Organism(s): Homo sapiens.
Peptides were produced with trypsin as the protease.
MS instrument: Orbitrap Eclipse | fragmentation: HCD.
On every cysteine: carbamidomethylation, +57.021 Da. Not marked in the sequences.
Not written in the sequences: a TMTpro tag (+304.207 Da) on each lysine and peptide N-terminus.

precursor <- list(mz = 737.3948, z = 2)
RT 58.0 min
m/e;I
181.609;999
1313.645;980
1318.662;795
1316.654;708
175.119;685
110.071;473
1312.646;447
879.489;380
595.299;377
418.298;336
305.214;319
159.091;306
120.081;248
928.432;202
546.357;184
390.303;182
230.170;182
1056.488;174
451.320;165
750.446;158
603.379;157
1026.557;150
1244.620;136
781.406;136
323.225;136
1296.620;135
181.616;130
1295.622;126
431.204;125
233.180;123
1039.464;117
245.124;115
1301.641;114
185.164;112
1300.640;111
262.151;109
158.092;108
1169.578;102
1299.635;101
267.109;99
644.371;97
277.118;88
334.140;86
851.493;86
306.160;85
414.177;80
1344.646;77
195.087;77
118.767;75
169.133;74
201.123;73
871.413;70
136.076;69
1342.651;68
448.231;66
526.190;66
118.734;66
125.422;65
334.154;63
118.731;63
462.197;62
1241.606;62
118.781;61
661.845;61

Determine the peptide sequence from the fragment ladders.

For the precursor at m/z 737.3948 in charge state 2+, the neutral mass is 1472.775 Da.

y series, read from the C-terminus, starting from water plus a proton (19.018):
y1 175.119: +156.101 = R
y2 262.151: +87.032 = S
y3 448.231: +186.080 = W
y4 595.299: +147.068 = F
y6 871.413: +276.114 = a gap that could be E + F
y7 928.432: +57.019 = G
y8 1056.488: +128.056 = Q
Between the last y ion and the whole peptide (MH+): 417.29 = L/I with the terminal +304.21

From the N-terminus, the b series, with one proton (1.007) as its origin:
b1 418.298: +417.291 = L/I with the terminal +304.21
b2 546.357: +128.059 = Q
b3 603.379: +57.022 = G
b4 750.446: +147.067 = F
b5 879.489: +129.043 = E
b6 1026.557: +147.068 = F
Delta mass, final b ion to full peptide (MH+ minus water): 429.21 = a stretch of undetermined residues

Peptide: LQGFEFWSR | calculated mass: 1472.774 Da. Note that the steps do not separate L from I.

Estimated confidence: 0.99
Assigned peaks: {"F immonium": 120.081, "y1-NH3": 158.092, "W immonium": 159.091, "y1": 175.119, "y2-NH3": 245.124, "y2": 262.151, "whole tag": 305.214, "internal GFE": 334.140, "a1": 390.303, "b1": 418.298, "y3-NH3": 431.204, "y3": 448.231, "internal QGFE": 462.197, "b2": 546.357, "y4": 595.299, "b3": 603.379, "b4": 750.446, "a5": 851.493, "y6": 871.413, "b5": 879.489, "y7": 928.432, "b6": 1026.557, "y8-NH3": 1039.464, "y8": 1056.488}